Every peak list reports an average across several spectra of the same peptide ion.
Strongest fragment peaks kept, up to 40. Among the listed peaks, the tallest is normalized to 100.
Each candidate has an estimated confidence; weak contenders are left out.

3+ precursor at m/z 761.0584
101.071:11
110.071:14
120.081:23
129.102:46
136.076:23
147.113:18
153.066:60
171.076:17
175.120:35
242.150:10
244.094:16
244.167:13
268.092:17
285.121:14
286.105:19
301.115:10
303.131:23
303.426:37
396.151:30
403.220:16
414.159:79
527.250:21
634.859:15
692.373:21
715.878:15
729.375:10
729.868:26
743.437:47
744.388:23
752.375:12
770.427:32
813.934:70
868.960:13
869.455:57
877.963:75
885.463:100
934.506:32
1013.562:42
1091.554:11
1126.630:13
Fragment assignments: [(175.120, "y1 +R"), (403.220, "y3 +PM"), (885.463, "y8"), (1013.562, "y9 +K"), (1126.630, "y10 +I"), (634.859, "y12^2 +AA"), (692.373, "y13^2 +D"), (770.427, "y15^2 +GV"), (813.934, "y16^2 +S"), (877.963, "y17^2 +Q"), (934.506, "y18^2 +I"), (171.076, "b2 +(+42.01)-AG"), (286.105, "b3 +D"), (414.159, "b4 +Q"), (527.250, "b5 +I"), (868.960, "y17-H2O^2"), (869.455, "y17-NH3^2"), (153.066, "b2-H2O"), (268.092, "b3-H2O"), (396.151, "b4-H2O"), (242.150, "int QI"), (244.094, "int DQ"), (301.115, "int GDQ"), (101.071, "imm Q")]
Matches:
1. (+42.01)-AGDQIQSGVDAAIKPGNTLPMR	confident, 99%
Modifications: acetylation on the N-terminus
Elemental formula: C96H161N29O33S
Theoretical neutral mass: 2280.1532 Da
Protein: Large ribosomal subunit protein uL2 (rplB, P60422)

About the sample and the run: The origin of the sample is Escherichia coli. Precursor fragmentation: HCD.